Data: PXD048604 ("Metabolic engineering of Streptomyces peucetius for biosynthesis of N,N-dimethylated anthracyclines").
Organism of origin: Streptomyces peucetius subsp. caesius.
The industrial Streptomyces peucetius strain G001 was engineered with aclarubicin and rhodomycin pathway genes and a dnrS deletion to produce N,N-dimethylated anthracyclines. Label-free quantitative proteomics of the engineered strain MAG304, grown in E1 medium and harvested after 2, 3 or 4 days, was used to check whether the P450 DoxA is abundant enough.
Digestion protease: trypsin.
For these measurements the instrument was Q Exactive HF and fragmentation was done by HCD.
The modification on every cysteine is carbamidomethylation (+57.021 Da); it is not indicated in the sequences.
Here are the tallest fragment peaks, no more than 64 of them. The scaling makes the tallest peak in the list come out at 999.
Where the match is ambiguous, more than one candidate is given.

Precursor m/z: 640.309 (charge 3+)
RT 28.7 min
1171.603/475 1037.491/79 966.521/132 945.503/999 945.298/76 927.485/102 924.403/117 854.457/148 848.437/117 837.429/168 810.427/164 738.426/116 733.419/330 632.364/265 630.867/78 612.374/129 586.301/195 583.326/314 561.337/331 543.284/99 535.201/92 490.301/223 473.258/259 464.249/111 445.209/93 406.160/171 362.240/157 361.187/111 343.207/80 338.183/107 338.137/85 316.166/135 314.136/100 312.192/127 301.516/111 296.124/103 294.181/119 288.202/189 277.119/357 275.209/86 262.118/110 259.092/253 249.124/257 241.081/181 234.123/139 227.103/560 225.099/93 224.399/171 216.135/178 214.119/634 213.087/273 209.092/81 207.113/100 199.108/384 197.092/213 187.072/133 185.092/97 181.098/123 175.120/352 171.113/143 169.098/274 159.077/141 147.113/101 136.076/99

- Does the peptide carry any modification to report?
  No, there is none to report.

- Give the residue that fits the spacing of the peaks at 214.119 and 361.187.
  Subtraction gives 147.068, which matches the residue mass of phenylalanine (F) (147.068).

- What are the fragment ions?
  945.503 y10
214.119 b2
1171.603 y12
561.337 y6
733.419 y8
632.364 y7
473.258 y10²⁺
490.301 y5
197.092 b2-NH3
586.301 y12²⁺
406.160 int(FEE)
362.240 y3
848.437 y9
361.187 b3
464.249 y10-H2O²⁺
296.124 int(PDT-H2O)
927.485 y10-H2O
147.113 y1
314.136 int(PDT)
535.201 int(FEEE)
275.209 y2

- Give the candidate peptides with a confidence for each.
  VNFEEEPEPDTAAGASKK
P(correct): 0.99
Lower-ranked matches: none found

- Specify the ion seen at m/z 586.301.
  The identity of the m/z 586.301 peak is y12²⁺: the last 12 residues (PEPDTAAGASKK), charge 2+.

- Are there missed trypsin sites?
  Yes, 1; the enzyme did not cut after K17.

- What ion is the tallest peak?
  Peak at m/z 945.503, assigned y10: the last 10 residues (PDTAAGASKK), charge 1+.